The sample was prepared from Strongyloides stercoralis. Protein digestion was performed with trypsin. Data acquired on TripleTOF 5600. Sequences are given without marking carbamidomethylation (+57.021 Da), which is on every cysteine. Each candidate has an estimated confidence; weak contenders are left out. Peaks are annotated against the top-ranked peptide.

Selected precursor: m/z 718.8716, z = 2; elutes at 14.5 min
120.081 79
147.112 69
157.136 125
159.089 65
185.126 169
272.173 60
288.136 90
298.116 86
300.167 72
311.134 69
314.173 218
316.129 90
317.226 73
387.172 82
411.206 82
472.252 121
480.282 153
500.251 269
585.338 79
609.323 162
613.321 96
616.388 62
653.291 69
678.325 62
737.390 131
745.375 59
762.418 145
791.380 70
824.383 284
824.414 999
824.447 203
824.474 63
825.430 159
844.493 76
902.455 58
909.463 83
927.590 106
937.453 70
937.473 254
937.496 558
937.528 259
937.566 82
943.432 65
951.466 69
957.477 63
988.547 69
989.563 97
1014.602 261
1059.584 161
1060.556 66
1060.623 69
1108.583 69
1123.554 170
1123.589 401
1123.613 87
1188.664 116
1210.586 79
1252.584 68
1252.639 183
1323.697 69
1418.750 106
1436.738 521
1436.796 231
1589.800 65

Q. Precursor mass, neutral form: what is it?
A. Subtract 1.00728 from the m/z and multiply the result by 2: 1435.729 Da.

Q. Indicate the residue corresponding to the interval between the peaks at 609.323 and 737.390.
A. Gap 128.067: glutamine (Q), residue mass 128.059.

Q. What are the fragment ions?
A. 147.112 (y1); 157.136 (a2); 159.089 (W immonium); 185.126 (b2); 314.173 (b3); 480.282 (y4); 500.251 (b4); 609.323 (y5); 737.390 (y6); 824.414 (y7); 937.496 (y8); 957.477 (b8); 1123.589 (y9); 1252.639 (y10); 1436.738 (p)

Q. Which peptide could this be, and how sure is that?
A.
1) LAEWLSQEYGIK - very strong

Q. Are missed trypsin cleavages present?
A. None were missed.

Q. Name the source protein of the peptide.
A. Alpha-1,4 glucan phosphorylase (A0AAF5CYX5), residues 548 to 559 (shared; other genes: 1).